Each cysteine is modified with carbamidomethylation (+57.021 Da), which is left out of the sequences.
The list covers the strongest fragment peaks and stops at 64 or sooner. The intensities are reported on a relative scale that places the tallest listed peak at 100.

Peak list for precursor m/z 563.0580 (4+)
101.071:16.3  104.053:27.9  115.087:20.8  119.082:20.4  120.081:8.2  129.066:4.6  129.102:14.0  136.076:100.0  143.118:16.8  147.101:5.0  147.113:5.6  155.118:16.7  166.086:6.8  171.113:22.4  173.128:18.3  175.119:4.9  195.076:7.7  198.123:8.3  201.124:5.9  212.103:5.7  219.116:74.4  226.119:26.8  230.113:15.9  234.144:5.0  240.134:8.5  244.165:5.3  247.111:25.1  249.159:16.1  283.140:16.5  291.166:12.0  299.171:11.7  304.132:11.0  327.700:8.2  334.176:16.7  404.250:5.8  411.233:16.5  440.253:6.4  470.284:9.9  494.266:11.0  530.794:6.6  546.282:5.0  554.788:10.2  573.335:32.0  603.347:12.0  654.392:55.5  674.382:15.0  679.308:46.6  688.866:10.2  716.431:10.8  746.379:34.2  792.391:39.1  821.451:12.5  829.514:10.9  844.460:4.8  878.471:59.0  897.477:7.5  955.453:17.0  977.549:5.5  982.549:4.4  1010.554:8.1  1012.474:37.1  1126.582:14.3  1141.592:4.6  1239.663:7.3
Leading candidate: TQTLRPLGDSGLMPQPGQKPK
Certainty: 90%
Error: +1.4 ppm
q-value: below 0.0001
Marked peaks: 101.071 is Imm-Q, 104.053 is Imm-M, 129.102 is y1-H2O, 147.113 is y1, 212.103 is b2-H2O, 230.113 is b2, 244.165 is y2, 327.700 is y6++, 440.253 is y8++, 554.788 is b11-H2O++, 654.392 is y6, 1126.582 is b11, 1239.663 is b12

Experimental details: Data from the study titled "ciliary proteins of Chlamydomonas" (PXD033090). This sample is of Chlamydomonas reinhardtii origin. The study asks how different transition zone proteins control the protein composition of cilia in Chlamydomonas reinhardtii. Cilia were isolated from wild type and three transition zone mutants (tctn1, cep290, nphp4) and profiled by label-free proteomics. Digestion protease: trypsin. Instrument: Q Exactive HF; fragmentation: HCD.